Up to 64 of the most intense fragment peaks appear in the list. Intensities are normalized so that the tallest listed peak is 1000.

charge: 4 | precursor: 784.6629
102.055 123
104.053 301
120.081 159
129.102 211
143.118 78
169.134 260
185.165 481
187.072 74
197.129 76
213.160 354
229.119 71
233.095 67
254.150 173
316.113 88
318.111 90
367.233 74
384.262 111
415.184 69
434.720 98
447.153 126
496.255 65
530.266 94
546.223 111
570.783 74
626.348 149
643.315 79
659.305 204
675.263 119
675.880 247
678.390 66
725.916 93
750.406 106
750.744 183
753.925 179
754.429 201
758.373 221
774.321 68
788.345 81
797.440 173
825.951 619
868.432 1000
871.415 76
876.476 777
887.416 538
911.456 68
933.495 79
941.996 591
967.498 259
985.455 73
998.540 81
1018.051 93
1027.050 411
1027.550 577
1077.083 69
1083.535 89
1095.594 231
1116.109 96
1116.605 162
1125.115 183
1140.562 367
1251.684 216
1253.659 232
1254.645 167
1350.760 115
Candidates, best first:
1) VIMGEEVEPVGLMTGSGVVGVKVPQFSFSR: 99%
Monoisotopic mass: 3134.6144 Da; Matched intensity: 89%; Bonds covered: 19 of 29; Source protein: Multifunctional protein CAD (CAD, P27708); Measured neutral mass: 3134.622 Da
Fragment annotation:
m/z 868.432: y7
m/z 876.476: y17^2+
m/z 825.951: y16^2+
m/z 941.996: y18^2+
m/z 1027.550: y20^2+ isotope
m/z 887.416: b8
m/z 185.165: a2
m/z 1027.050: y20^2+
m/z 1140.562: b11
m/z 213.160: b2
m/z 104.053: imm. M
m/z 169.134: internal-PV-CO
m/z 967.498: y8
m/z 675.880: y12^2+
m/z 1253.659: b12
m/z 1095.594: y9
m/z 758.373: b7
m/z 1251.684: y11
m/z 659.305: b6
m/z 754.429: y14^2+ isotope
m/z 1125.115: y22^2+
m/z 750.744: y22^3+ isotope
m/z 753.925: y14^2+
m/z 254.150: internal-PVG
m/z 797.440: y15^2+
m/z 1116.605: y22-NH3^2+
m/z 120.081: imm. F
m/z 626.348: y11^2+
m/z 447.153: internal-MGEE
m/z 102.055: imm. E
m/z 1350.760: y12
m/z 384.262: internal-VGVK
m/z 750.406: y22^3+
m/z 434.720: y7^2+
m/z 1116.109: y22-H2O^2+
m/z 530.266: b5
m/z 1018.051: y20-H2O^2+
m/z 318.111: internal-MGE
m/z 1083.535: b10
m/z 316.113: internal-GEE
m/z 998.540: y19^2+
m/z 643.315: y5
m/z 933.495: y18-NH3^2+
m/z 197.129: internal-PV
m/z 187.072: internal-GE
m/z 367.233: internal-PVGL
m/z 229.119: internal-EV
m/z 415.184: internal-GEEV
m/z 233.095: internal-MT
m/z 496.255: y4

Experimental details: Sample species: Homo sapiens. Sample details: extract: whole proteome; method: triplex SILAC (light/medium/heavy), basic reversed-phase fractionation, Q Exactive; silac mix: light DMSO, medium lenalidomide 1 uM, heavy lenalidomide 10 uM; fraction: 04. The digesting enzyme was trypsin. Fragmentation type: HCD.